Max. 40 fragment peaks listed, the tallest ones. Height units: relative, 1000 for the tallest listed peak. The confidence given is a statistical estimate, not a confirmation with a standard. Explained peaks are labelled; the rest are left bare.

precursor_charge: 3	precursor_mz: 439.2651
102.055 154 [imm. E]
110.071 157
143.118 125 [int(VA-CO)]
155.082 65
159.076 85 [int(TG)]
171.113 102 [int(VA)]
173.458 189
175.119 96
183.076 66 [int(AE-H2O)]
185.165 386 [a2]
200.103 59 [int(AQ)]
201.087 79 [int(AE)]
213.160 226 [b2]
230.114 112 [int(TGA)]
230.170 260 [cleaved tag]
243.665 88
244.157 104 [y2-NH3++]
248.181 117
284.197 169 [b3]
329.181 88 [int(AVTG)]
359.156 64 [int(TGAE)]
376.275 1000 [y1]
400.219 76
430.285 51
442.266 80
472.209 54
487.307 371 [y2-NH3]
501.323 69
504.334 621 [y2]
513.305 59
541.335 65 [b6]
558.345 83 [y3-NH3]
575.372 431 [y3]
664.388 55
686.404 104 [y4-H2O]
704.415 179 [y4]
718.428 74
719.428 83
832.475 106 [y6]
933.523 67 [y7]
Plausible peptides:
1. IVAVTGAEAQK(tmt): firm, 99%
Modifications: a TMT 6/10/11-plex tag on K11; Formula: C55[13C]4H103N14[15N]O18; Share of listed intensity explained: 80%; Protein's organism: Homo sapiens; Observed mass: 1314.773 Da

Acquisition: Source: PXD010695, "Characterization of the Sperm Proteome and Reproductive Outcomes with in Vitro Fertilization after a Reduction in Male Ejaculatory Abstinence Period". The sample was obtained from Homo sapiens. Conditions of this sample: material: sperm from semen; clinical group: normal. The digestion used trypsin. The instrument was Orbitrap Fusion, and the fragmentation method was HCD.